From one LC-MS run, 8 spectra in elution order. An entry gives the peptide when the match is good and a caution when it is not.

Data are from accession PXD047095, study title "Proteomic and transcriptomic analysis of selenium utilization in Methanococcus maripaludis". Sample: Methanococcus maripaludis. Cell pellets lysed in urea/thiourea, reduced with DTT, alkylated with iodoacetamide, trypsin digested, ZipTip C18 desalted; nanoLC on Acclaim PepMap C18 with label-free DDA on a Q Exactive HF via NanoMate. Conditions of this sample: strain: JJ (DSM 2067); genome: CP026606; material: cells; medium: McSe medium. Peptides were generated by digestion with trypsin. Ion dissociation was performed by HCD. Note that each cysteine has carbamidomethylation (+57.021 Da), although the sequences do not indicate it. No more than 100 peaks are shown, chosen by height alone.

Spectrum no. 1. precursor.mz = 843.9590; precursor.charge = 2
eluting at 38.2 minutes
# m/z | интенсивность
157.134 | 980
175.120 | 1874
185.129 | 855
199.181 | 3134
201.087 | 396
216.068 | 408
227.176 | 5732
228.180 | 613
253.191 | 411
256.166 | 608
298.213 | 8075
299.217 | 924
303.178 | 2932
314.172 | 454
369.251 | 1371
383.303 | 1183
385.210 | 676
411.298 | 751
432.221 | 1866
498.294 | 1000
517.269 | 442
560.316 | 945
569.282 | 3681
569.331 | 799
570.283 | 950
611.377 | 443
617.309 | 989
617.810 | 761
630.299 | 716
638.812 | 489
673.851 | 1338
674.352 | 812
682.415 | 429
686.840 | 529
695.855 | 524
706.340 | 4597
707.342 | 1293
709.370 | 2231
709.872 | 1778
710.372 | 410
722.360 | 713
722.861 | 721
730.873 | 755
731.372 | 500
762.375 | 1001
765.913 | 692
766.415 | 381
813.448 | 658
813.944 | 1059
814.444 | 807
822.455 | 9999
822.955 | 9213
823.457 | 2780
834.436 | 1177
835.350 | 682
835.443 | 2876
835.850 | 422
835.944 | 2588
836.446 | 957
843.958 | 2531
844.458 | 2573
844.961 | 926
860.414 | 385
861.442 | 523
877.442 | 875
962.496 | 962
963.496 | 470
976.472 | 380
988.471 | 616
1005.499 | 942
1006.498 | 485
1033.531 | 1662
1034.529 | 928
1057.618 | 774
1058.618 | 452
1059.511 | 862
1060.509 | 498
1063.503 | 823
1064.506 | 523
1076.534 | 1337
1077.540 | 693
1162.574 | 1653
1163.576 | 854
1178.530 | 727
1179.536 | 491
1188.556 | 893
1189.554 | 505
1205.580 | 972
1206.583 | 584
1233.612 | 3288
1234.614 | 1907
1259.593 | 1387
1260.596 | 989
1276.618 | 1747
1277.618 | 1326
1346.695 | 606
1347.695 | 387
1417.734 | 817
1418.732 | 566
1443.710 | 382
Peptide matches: unassigned

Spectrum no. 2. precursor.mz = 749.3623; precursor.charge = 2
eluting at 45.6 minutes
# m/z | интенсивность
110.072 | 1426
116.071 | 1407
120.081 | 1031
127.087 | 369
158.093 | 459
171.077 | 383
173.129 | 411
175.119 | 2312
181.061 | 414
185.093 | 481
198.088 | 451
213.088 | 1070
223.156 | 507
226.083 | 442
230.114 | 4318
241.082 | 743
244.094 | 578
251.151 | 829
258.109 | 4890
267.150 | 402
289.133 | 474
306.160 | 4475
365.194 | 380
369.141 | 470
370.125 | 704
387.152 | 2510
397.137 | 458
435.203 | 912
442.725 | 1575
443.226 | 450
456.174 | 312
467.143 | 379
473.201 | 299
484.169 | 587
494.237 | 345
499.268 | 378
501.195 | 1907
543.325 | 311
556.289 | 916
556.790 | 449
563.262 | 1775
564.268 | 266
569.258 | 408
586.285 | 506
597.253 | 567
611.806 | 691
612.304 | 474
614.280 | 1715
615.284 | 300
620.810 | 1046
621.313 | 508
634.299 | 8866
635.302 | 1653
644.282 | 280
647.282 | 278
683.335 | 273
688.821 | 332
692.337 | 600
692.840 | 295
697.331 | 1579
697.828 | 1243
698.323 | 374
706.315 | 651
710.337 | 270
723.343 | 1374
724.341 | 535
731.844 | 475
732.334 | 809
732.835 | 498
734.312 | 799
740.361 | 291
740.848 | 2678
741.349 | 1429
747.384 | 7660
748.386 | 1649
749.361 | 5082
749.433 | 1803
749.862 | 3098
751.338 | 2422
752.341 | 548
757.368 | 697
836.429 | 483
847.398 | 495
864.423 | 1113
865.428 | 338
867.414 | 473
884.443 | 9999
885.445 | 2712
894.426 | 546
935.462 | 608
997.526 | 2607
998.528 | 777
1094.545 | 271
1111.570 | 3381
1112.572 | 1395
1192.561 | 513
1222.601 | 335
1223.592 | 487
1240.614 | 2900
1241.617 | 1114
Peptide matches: {"NE[+14.0157]ENLHIAQEMR": 0.90}
Peak labels:
| m/z | ion |
|---|---|
| 110.072 | imm H |
| 158.093 | y1-NH3 |
| 175.119 | y1 |
| 223.156 | internal-LH-CO |
| 226.083 | internal-EN-H2O |
| 230.114 | a2 |
| 241.082 | b2-NH3 |
| 244.094 | internal-EN |
| 251.151 | internal-LH |
| 258.109 | b2 |
| 289.133 | y2-NH3 |
| 306.160 | y2 |
| 365.194 | y6-H2O 2+ |
| 369.141 | b3-H2O |
| 370.125 | b3-NH3 |
| 387.152 | b3 |
| 435.203 | y3 |
| 442.725 | y7 2+ |
| 443.226 | y7 2+ iso1 |
| 473.201 | a4 |
| 484.169 | b4-NH3 |
| 494.237 | internal-ENLH |
| 499.268 | y8 2+ |
| 501.195 | b4 |
| 556.289 | y9 2+ |
| 556.790 | y9 2+ iso1 |
| 563.262 | y4 |
| 564.268 | y4 iso1 |
| 586.285 | a5 |
| 597.253 | b5-NH3 |
| 611.806 | y10-H2O 2+ |
| 612.304 | y10-H2O 2+ iso1 |
| 614.280 | b5 |
| 615.284 | b5 iso1 |
| 620.810 | y10 2+ |
| 621.313 | y10 2+ iso1 |
| 634.299 | y5 |
| 635.302 | y5 iso1 |
| 683.335 | y11-H2O 2+ |
| 692.337 | y11 2+ |
| 692.840 | y11 2+ iso1 |
| 723.343 | a6 |
| 724.341 | a6 iso1 |
| 734.312 | b6-NH3 |
| 740.361 | precursor-H2O 2+ |
| 740.848 | precursor-NH3 2+ |
| 741.349 | precursor-NH3 2+ iso1 |
| 747.384 | y6 |
| 748.386 | y6 iso1 |
| 749.361 | precursor 2+ |
| 749.862 | precursor 2+ iso1 |
| 751.338 | b6 |
| 752.341 | b6 iso1 |
| 836.429 | a7 |
| 847.398 | b7-NH3 |
| 864.423 | b7 |
| 865.428 | b7 iso1 |
| 867.414 | y7-NH3 |
| 884.443 | y7 |
| 885.445 | y7 iso1 |
| 935.462 | b8 |
| 997.526 | y8 |
| 998.528 | y8 iso1 |
| 1094.545 | y9-NH3 |
| 1111.570 | y9 |
| 1112.572 | y9 iso1 |
| 1192.561 | b10 |
| 1222.601 | y10-H2O |
| 1223.592 | y10-NH3 |
| 1240.614 | y10 |
| 1241.617 | y10 iso1 |

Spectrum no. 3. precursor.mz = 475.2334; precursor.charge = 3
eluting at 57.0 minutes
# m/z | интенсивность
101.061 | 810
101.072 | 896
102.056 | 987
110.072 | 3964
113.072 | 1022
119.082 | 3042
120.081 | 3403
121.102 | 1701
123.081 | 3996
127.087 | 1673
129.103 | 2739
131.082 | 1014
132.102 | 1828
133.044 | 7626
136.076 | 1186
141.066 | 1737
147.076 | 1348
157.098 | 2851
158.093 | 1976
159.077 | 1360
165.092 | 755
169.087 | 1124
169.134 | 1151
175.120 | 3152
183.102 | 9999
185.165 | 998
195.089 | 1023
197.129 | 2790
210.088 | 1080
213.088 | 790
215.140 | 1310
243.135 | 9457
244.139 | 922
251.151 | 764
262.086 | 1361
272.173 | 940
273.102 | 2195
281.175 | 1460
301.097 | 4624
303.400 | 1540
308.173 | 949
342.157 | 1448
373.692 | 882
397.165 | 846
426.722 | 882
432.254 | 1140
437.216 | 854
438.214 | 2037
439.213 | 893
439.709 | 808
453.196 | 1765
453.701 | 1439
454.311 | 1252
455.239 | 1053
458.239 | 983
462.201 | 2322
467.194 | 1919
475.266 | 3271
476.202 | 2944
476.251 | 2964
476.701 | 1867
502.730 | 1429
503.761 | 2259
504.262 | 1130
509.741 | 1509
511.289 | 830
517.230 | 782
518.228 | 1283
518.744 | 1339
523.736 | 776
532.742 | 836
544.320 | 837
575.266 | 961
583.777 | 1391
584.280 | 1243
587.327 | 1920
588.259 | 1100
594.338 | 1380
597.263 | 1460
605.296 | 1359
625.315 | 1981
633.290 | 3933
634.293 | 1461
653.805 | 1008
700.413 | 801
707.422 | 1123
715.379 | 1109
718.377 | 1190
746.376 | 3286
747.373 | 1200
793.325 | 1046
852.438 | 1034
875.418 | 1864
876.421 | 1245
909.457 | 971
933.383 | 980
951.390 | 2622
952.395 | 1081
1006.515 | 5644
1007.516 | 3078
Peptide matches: {"VGTCPGHFGHIEL": 0.99}
Peak labels:
| m/z | ion |
|---|---|
| 102.056 | imm E |
| 110.072 | imm H |
| 120.081 | imm F |
| 129.103 | a2 |
| 132.102 | y1 |
| 133.044 | imm C(cam) |
| 157.098 | b2 |
| 243.135 | y2-H2O |
| 244.139 | y2-H2O iso1 |
| 308.173 | internal-GHI |
| 342.157 | internal-GHF |
| 426.722 | y7 2+ |
| 437.216 | internal-GHIE |
| 439.213 | internal-PGHF |
| 455.239 | internal-FGHI |
| 503.761 | y9 2+ |
| 504.262 | y9 2+ iso1 |
| 511.289 | y4 |
| 583.777 | y10 2+ |
| 584.280 | y10 2+ iso1 |
| 633.290 | internal-PGHFGH |
| 634.293 | internal-PGHFGH iso1 |
| 653.805 | y12-H2O 2+ |
| 715.379 | y6 |
| 852.438 | y7 |
| 909.457 | y8 |
| 1006.515 | y9 |
| 1007.516 | y9 iso1 |

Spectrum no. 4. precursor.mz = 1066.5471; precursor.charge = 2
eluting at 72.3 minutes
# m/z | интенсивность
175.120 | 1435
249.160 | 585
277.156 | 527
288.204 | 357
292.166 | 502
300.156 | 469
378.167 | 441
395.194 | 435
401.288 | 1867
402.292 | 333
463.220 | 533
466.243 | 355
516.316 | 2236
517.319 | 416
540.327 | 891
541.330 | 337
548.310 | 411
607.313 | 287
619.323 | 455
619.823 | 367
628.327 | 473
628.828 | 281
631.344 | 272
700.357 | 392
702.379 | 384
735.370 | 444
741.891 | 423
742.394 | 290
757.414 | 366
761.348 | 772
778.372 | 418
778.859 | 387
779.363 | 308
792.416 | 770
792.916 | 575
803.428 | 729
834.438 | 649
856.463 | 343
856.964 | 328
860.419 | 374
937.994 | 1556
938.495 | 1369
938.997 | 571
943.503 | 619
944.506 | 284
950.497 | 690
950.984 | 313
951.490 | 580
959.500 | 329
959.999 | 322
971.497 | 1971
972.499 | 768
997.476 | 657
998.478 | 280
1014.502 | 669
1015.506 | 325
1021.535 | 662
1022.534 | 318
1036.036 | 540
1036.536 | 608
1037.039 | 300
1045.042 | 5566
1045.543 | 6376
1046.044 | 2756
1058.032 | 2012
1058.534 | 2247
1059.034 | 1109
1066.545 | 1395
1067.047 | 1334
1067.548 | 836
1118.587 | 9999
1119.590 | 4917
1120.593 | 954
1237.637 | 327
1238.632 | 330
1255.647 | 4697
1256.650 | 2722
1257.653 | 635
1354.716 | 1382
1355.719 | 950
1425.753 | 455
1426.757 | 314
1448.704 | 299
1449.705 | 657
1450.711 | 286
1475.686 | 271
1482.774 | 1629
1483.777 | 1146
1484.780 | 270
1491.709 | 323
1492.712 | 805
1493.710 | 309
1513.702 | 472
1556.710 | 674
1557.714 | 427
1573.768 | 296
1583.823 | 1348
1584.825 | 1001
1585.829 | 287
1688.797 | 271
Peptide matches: {"VDYK[+43.0058]TGAVHPAFTADDLIR": 0.90}
Peak labels:
| m/z | ion |
|---|---|
| 175.120 | y1 |
| 288.204 | y2 |
| 378.167 | b3 |
| 401.288 | y3 |
| 402.292 | y3 iso1 |
| 516.316 | y4 |
| 517.319 | y4 iso1 |
| 619.323 | y11-H2O 2+ |
| 619.823 | y11-H2O 2+ iso1 |
| 628.327 | y11 2+ |
| 628.828 | y11 2+ iso1 |
| 631.344 | y5 |
| 702.379 | y6 |
| 741.891 | y14 2+ |
| 742.394 | y14 2+ iso1 |
| 761.348 | b7-NH3 |
| 778.372 | b7 |
| 792.416 | y15 2+ |
| 792.916 | y15 2+ iso1 |
| 803.428 | y7 |
| 860.419 | b8-NH3 |
| 950.497 | y8 |
| 950.984 | y17-NH3 2+ |
| 951.490 | y17-NH3 2+ iso1 |
| 959.500 | y17 2+ |
| 959.999 | y17 2+ iso1 |
| 997.476 | b9-NH3 |
| 998.478 | b9-NH3 iso1 |
| 1014.502 | b9 |
| 1015.506 | b9 iso1 |
| 1021.535 | y9 |
| 1022.534 | y9 iso1 |
| 1058.032 | precursor-NH3 2+ |
| 1058.534 | precursor-NH3 2+ iso1 |
| 1059.034 | precursor-NH3 2+ iso2 |
| 1066.545 | precursor 2+ |
| 1067.047 | precursor 2+ iso1 |
| 1067.548 | precursor 2+ iso2 |
| 1118.587 | y10 |
| 1119.590 | y10 iso1 |
| 1120.593 | y10 iso2 |
| 1237.637 | y11-H2O |
| 1238.632 | y11-NH3 |
| 1255.647 | y11 |
| 1256.650 | y11 iso1 |
| 1257.653 | y11 iso2 |
| 1354.716 | y12 |
| 1355.719 | y12 iso1 |
| 1425.753 | y13 |
| 1426.757 | y13 iso1 |
| 1482.774 | y14 |
| 1483.777 | y14 iso1 |
| 1484.780 | y14 iso2 |
| 1583.823 | y15 |
| 1584.825 | y15 iso1 |
| 1585.829 | y15 iso2 |

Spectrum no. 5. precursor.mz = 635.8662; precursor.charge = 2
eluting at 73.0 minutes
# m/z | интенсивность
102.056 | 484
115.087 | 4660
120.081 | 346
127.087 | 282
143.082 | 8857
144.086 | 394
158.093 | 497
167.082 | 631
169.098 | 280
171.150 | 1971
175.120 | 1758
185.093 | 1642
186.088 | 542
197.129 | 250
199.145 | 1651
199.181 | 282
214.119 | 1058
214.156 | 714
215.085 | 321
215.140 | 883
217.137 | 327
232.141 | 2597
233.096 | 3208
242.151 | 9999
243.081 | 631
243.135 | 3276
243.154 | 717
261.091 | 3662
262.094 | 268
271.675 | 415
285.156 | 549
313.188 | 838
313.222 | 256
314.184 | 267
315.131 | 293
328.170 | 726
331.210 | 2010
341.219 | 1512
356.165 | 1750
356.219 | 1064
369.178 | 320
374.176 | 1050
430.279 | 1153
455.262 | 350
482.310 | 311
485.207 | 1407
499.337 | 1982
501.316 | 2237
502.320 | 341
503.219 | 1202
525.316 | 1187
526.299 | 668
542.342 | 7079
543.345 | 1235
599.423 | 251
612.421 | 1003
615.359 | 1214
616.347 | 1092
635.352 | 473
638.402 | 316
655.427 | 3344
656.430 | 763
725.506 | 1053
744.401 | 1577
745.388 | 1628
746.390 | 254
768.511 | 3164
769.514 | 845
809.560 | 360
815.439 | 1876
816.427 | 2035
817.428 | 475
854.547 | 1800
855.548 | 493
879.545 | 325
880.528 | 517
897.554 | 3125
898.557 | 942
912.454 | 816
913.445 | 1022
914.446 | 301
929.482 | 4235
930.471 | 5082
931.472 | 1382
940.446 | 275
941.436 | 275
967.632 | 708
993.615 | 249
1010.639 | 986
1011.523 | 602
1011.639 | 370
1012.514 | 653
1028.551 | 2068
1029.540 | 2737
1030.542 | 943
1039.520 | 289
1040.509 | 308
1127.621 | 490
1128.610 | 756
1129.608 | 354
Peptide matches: {"EMIEIIPK[+43.0058]VR": 0.90}
Peak labels:
| m/z | ion |
|---|---|
| 102.056 | a1 |
| 158.093 | y1-NH3 |
| 175.120 | y1 |
| 233.096 | a2 |
| 243.081 | b2-H2O |
| 261.091 | b2 |
| 262.094 | b2 iso1 |
| 356.165 | b3-H2O |
| 356.219 | internal-IEI |
| 374.176 | b3 |
| 485.207 | b4-H2O |
| 503.219 | b4 |
| 525.316 | y4-NH3 |
| 542.342 | y4 |
| 543.345 | y4 iso1 |
| 638.402 | y5-NH3 |
| 655.427 | y5 |
| 656.430 | y5 iso1 |
| 768.511 | y6 |
| 769.514 | y6 iso1 |
| 879.545 | y7-H2O |
| 880.528 | y7-NH3 |
| 897.554 | y7 |
| 898.557 | y7 iso1 |
| 993.615 | y8-NH3 |
| 1010.639 | y8 |
| 1011.639 | y8 iso1 |

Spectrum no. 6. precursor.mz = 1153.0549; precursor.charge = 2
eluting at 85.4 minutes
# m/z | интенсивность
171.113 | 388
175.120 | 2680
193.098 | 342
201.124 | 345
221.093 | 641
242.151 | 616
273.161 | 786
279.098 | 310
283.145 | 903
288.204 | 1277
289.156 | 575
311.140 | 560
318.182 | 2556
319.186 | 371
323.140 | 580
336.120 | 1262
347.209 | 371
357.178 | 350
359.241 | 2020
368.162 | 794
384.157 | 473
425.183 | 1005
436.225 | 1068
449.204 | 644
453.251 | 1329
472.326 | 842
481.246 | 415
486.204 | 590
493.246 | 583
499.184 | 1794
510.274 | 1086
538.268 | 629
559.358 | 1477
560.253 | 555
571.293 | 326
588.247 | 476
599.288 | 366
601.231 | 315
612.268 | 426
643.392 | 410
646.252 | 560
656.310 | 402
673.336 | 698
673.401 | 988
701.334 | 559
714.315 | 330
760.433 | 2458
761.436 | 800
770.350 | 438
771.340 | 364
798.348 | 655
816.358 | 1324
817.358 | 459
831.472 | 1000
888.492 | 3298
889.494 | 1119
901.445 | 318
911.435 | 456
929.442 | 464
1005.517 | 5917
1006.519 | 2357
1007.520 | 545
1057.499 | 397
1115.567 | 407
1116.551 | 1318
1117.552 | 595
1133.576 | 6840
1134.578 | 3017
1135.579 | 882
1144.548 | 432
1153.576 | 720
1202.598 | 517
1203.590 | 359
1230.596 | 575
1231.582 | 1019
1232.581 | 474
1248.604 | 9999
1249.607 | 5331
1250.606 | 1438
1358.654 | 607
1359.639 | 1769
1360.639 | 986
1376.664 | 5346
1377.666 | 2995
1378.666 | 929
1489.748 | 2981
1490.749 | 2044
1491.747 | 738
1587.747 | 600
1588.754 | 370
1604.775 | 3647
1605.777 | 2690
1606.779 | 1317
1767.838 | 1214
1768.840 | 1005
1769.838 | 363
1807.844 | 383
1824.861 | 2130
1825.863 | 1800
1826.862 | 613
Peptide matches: no reliable match

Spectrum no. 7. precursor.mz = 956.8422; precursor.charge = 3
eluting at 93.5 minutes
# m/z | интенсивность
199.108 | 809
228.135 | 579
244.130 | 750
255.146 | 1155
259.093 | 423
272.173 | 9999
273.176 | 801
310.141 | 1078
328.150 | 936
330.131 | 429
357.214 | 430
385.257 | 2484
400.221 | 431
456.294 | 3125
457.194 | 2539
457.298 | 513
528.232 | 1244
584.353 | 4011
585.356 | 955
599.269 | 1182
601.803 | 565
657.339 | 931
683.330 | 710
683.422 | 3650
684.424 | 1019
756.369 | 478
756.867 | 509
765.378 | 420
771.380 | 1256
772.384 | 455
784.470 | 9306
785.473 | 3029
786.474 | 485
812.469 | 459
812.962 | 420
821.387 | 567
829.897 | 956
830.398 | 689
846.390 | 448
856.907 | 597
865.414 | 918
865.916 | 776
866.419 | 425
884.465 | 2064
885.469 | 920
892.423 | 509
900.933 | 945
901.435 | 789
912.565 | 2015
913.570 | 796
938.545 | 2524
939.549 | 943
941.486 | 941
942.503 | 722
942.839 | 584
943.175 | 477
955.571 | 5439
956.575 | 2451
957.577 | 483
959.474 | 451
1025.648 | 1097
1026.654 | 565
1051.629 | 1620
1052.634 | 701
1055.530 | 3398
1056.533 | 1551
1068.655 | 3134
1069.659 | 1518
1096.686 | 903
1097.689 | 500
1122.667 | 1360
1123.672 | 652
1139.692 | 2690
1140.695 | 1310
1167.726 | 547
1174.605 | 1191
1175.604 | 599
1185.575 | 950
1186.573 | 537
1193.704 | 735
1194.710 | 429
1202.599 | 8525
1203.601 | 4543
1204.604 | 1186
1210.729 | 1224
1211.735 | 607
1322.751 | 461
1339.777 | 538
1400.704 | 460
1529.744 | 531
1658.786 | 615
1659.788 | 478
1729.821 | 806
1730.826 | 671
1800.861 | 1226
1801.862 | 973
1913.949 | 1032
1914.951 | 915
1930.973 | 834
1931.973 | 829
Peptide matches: {"SGVLYHNLGNFPTEEAAIK[+43.0058]TVQAIPR": 0.90}
Peak labels:
| m/z | ion |
|---|---|
| 199.108 | internal-PT |
| 228.135 | internal-NL |
| 244.130 | b3 |
| 255.146 | y2-NH3 |
| 259.093 | internal-EE |
| 272.173 | y2 |
| 273.176 | y2 iso1 |
| 310.141 | internal-PTE-H2O |
| 328.150 | internal-PTE |
| 330.131 | internal-EEA |
| 357.214 | b4 |
| 385.257 | y3 |
| 400.221 | internal-TVQA |
| 456.294 | y4 |
| 457.194 | internal-PTEE |
| 457.298 | y4 iso1 |
| 528.232 | internal-PTEEA |
| 584.353 | y5 |
| 585.356 | y5 iso1 |
| 599.269 | internal-PTEEAA |
| 601.803 | b11 2+ |
| 657.339 | b6 |
| 683.422 | y6 |
| 684.424 | y6 iso1 |
| 756.369 | b14-H2O 2+ |
| 756.867 | b14-NH3 2+ |
| 765.378 | b14 2+ |
| 771.380 | b7 |
| 772.384 | b7 iso1 |
| 784.470 | y7 |
| 785.473 | y7 iso1 |
| 786.474 | y7 iso2 |
| 821.387 | b15-NH3 2+ |
| 829.897 | b15 2+ |
| 830.398 | b15 2+ iso1 |
| 856.907 | b16-NH3 2+ |
| 865.414 | b16 2+ |
| 865.916 | b16 2+ iso1 |
| 866.419 | b16 2+ iso2 |
| 884.465 | b8 |
| 885.469 | b8 iso1 |
| 892.423 | b17-NH3 2+ |
| 900.933 | b17 2+ |
| 901.435 | b17 2+ iso1 |
| 938.545 | y8-NH3 |
| 939.549 | y8-NH3 iso1 |
| 941.486 | b9 |
| 1051.629 | y9-NH3 |
| 1052.634 | y9-NH3 iso1 |
| 1055.530 | b10 |
| 1056.533 | b10 iso1 |
| 1068.655 | y9 |
| 1069.659 | y9 iso1 |
| 1122.667 | y10-NH3 |
| 1123.672 | y10-NH3 iso1 |
| 1139.692 | y10 |
| 1140.695 | y10 iso1 |
| 1174.605 | a11 |
| 1175.604 | a11 iso1 |
| 1185.575 | b11-NH3 |
| 1186.573 | b11-NH3 iso1 |
| 1193.704 | y11-NH3 |
| 1194.710 | y11-NH3 iso1 |
| 1202.599 | b11 |
| 1203.601 | b11 iso1 |
| 1204.604 | b11 iso2 |
| 1210.729 | y11 |
| 1211.735 | y11 iso1 |
| 1322.751 | y12-NH3 |
| 1339.777 | y12 |
| 1400.704 | b13 |
| 1529.744 | b14 |
| 1658.786 | b15 |
| 1659.788 | b15 iso1 |
| 1729.821 | b16 |
| 1730.826 | b16 iso1 |
| 1800.861 | b17 |
| 1801.862 | b17 iso1 |
| 1913.949 | b18 |
| 1914.951 | b18 iso1 |

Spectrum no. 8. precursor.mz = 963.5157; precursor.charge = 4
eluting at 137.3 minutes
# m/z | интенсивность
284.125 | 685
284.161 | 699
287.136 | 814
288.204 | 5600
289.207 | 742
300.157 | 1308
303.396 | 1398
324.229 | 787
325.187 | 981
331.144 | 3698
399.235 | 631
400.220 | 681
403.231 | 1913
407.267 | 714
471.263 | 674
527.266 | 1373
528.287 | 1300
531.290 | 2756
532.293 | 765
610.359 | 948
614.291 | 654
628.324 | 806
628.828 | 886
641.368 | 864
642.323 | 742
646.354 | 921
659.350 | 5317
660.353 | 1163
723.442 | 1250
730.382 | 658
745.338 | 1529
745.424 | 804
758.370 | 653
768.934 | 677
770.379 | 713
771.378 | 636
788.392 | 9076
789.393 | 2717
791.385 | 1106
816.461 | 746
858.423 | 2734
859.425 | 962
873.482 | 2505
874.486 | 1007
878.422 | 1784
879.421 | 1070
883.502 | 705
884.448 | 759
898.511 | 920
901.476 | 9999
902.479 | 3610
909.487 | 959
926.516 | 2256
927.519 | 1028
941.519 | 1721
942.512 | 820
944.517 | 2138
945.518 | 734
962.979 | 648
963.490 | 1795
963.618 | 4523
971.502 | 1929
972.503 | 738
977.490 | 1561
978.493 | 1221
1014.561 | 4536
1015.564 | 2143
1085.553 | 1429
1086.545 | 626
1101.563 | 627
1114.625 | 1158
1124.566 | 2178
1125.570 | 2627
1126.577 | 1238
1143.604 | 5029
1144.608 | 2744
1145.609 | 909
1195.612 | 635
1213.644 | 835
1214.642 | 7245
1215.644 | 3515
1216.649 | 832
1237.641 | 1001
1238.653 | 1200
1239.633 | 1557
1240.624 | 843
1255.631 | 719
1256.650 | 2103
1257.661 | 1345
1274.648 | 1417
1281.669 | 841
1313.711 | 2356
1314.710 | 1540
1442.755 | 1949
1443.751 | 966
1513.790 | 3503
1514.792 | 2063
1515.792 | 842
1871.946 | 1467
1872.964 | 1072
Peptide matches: unassigned